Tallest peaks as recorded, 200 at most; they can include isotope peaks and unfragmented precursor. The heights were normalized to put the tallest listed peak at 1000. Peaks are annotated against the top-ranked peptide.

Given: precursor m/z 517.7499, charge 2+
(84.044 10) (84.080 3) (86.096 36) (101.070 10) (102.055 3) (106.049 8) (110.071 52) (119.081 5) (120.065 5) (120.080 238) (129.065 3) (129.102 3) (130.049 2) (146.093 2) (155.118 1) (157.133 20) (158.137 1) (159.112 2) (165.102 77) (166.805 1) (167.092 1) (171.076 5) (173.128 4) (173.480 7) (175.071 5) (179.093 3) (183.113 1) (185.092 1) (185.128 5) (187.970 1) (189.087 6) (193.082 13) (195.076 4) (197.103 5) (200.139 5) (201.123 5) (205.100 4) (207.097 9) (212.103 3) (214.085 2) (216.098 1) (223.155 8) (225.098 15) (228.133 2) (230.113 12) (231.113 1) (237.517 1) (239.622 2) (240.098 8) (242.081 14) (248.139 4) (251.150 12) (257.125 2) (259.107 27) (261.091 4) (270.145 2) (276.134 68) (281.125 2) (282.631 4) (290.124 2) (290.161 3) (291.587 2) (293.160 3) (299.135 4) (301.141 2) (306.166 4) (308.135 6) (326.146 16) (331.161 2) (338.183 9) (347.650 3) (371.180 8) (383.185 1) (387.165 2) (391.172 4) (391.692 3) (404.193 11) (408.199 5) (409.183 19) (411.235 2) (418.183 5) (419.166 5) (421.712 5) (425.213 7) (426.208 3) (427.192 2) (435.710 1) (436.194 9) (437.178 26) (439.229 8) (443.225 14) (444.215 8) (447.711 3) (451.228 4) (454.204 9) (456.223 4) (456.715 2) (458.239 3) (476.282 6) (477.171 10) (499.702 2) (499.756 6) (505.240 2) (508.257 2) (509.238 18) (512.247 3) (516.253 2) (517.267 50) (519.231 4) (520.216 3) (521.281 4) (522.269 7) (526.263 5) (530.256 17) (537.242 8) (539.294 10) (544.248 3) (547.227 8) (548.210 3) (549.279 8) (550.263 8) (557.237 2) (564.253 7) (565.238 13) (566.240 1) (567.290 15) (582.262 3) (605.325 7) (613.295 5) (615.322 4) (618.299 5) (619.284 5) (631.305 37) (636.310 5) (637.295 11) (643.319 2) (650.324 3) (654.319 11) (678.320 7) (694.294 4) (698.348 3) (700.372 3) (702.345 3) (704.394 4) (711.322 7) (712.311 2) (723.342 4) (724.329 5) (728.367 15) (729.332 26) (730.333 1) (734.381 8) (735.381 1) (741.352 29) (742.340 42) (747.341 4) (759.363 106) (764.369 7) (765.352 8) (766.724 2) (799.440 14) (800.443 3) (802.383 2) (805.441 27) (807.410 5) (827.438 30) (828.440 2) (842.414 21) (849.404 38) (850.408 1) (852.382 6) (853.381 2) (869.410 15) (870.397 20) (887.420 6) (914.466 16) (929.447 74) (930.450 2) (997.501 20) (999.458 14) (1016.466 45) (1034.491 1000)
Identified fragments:
* 106.049 = y1
* 193.082 = y2
* 306.166 = y3
* 443.225 = y4
* 530.256 = y5
* 631.305 = y6
* 759.363 = y7
* 887.420 = y8
* 444.215 = y8++
* 276.134 = b2
* 404.193 = b3
* 505.240 = b4
* 729.332 = b6
* 842.414 = b7
* 421.712 = b7++
* 929.447 = b8
* 175.071 = y2-H2O
* 425.213 = y4-H2O
* 512.247 = y5-H2O
* 613.295 = y6-H2O
* 741.352 = y7-H2O
* 742.340 = y7-NH3
* 371.180 = y7-H2O++
* 869.410 = y8-H2O
* 870.397 = y8-NH3
* 259.107 = b2-NH3
* 387.165 = b3-NH3
* 711.322 = b6-H2O
* 712.311 = b6-NH3
* 456.223 = b8-H2O++
* 456.715 = b8-NH3++
* 248.139 = a2
* 509.238 = prec-NH3++
* 1034.491 = prec
* 308.135 = int(TSH-H2O)
* 326.146 = int(TSH)
* 338.183 = int(SHL)
* 439.229 = int(TSHL)
* 454.204 = int(QTSH)
* 84.044 = imm(Q-NH3)
* 86.096 = imm(L/I)
* 101.070 = imm(Q)
* 110.071 = imm(H)
* 120.080 = imm(F)
* 730.333 = b6 iso1
* 930.450 = b8 iso1
Leading candidate: FQQTSHLSS
Conf.: secure
Molecular formula: C44H67N13O16 | Precursor error: +2.3 ppm | Intensity explained: 68% | Backbone bonds with an ion: 8 of 8 | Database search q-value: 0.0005 | Residues the ladder does not order: none

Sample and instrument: Biological source: Homo sapiens. Was there a digestion step? No, the peptides were measured without protease treatment. Instrument of acquisition: Orbitrap Fusion.